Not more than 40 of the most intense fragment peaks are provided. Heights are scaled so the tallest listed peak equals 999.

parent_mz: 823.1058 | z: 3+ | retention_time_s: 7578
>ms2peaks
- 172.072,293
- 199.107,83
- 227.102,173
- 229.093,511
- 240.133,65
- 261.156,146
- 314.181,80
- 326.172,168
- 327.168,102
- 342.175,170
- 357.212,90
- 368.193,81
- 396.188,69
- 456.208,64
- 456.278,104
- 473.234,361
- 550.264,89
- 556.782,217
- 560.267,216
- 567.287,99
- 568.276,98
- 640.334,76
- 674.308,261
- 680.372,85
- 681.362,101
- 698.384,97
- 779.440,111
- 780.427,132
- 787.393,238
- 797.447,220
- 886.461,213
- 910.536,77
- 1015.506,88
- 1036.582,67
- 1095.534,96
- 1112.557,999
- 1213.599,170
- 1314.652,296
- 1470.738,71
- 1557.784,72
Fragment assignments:
* 261.16 = y(2) +NK
* 473.23 = y(4) +PD
* 560.27 = y(5) +S
* 674.31 = y(6) +N
* 787.39 = y(7) +L
* 886.46 = y(8) +V
* 1015.51 = y(9) +E
* 1112.56 = y(10) +P
* 556.78 = y(10)^2+
* 1213.60 = y(11) +T
* 1314.65 = y(12) +T
* 1470.74 = y(14) +GV
* 1557.78 = y(15) +S
* 172.07 = b(2) +NG
* 229.09 = b(3) +G
* 342.18 = b(4) +L
* 698.38 = b(8)
* 797.45 = b(9) +V
* 910.54 = b(10) +L
* 456.21 = y(4)-17
* 1095.53 = y(10)-17
* 396.19 = b(5)-17
* 567.29 = b(7)-18
* 568.28 = b(7)-17
* 680.37 = b(8)-18
* 681.36 = b(8)-17
* 779.44 = b(9)-18
* 780.43 = b(9)-17
* 1036.58 = b(12)-18
* 314.18 = a(4)
* 199.11 = int TP
* 227.10 = int PE
* 326.17 = int PEV
* 357.21 = int LATA
Sequences that fit: {"NGGLATALVLSGVTTPEVLNSPDNK": "99%"}
Molecular formula: C106H179N29O38; Calculated monoisotopic mass: 2466.2966 Da; Error: -0.4 ppm; Share of listed intensity explained: 92%; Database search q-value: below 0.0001; Neutral mass: 2466.296 Da

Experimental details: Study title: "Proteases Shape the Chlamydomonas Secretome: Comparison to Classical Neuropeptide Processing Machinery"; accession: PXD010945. The biological material was derived from Chlamydomonas reinhardtii. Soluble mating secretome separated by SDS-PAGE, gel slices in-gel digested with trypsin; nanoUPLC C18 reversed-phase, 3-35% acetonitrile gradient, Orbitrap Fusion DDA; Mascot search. Proteins were digested with trypsin. Mass spectrometer: Orbitrap Fusion.